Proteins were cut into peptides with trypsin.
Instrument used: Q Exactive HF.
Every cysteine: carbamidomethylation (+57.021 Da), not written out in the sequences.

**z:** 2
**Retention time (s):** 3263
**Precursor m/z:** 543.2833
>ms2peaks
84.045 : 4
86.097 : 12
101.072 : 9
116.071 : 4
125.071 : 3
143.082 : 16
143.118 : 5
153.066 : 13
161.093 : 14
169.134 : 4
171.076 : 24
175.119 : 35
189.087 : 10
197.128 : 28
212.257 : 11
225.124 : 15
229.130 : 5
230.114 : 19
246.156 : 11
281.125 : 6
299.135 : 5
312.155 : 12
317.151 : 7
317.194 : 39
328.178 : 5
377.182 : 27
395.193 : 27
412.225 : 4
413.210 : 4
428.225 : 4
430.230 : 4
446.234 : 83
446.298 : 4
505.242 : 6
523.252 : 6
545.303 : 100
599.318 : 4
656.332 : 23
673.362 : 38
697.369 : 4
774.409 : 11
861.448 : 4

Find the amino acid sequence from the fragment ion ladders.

The uncharged mass of the precursor at m/z 543.2833 (2+) is 1084.552 Da.

The y ions, taken from the C-terminus, build up from water plus a proton (19.018):
y1 175.119: +156.101 = R
y2 246.156: +71.037 = A
y3 317.194: +71.038 = A
y4 446.234: +129.040 = E
y5 545.303: +99.069 = V
y6 673.362: +128.059 = Q
y7 774.409: +101.047 = T
y8 861.448: +87.039 = S
Going from the last y ion to the whole peptide (MH+): 224.11 = a gap that this step does not resolve

b series, N-terminal end first, starting from the mass of a proton (1.007):
b ion 225.124: +224.117 = a gap that this step does not resolve
b ion 312.155: +87.031 = S
b ion 413.210: +101.055 = T

Putting the steps together: (224.117 Da)STQVEAAR. This is not a full sequence.

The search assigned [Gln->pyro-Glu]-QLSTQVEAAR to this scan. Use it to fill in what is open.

[Gln->pyro-Glu]-QL accounts for the 224.117 gap (calc. 224.116).
Peptide mass: 1084.551 Da (calculated).

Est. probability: 0.99
Matched peaks: 175.12 = y1 +R; 246.16 = y2 +A; 317.19 = y3 +A; 446.23 = y4 +E; 545.30 = y5 +V; 673.36 = y6 +Q; 774.41 = y7 +T; 861.45 = y8 +S; 225.12 = b2 +[Gln->pyro-Glu]-QL; 312.16 = b3 +S; 413.21 = b4 +T; 229.13 = y2-NH3; 428.23 = y4-H2O; 656.33 = y6-NH3; 328.18 = y6-H2O^2; 395.19 = b4-H2O; 523.25 = b5-H2O; 84.05 = a1; 197.13 = a2; 143.08 = int(AA); 161.09 = int(ST-CO); 171.08 = int(ST-H2O); 189.09 = int(ST); 230.11 = int(TQ); 430.23 = int(LSTQ); 86.10 = imm. L/I; 101.07 = imm. Q